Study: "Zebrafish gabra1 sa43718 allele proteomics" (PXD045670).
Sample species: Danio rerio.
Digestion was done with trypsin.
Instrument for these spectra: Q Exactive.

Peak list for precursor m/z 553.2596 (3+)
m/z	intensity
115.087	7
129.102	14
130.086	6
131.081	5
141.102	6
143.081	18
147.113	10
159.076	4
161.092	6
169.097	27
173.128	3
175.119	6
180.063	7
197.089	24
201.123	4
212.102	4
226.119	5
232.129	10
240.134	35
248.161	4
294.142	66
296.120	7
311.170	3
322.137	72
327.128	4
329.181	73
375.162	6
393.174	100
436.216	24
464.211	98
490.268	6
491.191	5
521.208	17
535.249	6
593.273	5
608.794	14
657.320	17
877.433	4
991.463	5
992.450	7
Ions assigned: y1 (147.113), y8 (991.463), y10^2 (608.794), y11^2 (657.320), y1-H2O (129.102), y1-NH3 (130.086), b4-H2O (327.128), a2 (159.076)
Putative peptide: EGASPPQEDSDLERK, probability 0.90
Molecular formula: C67H108N20O29
Calculated monoisotopic mass: 1656.7591 Da
Explained intensity: 10%
Bond coverage: 4 of 14
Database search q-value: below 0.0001
From protein: Dynein, cytoplasmic 1, intermediate chain 2a-like isoform X1 (dync1i2b, A0A8M3B334)
Position in protein: 42-56
Species: Danio rerio
Neutral mass: 1656.757 Da
Residues the ladder does not order: E1-S4, P6-Q7, E8-R14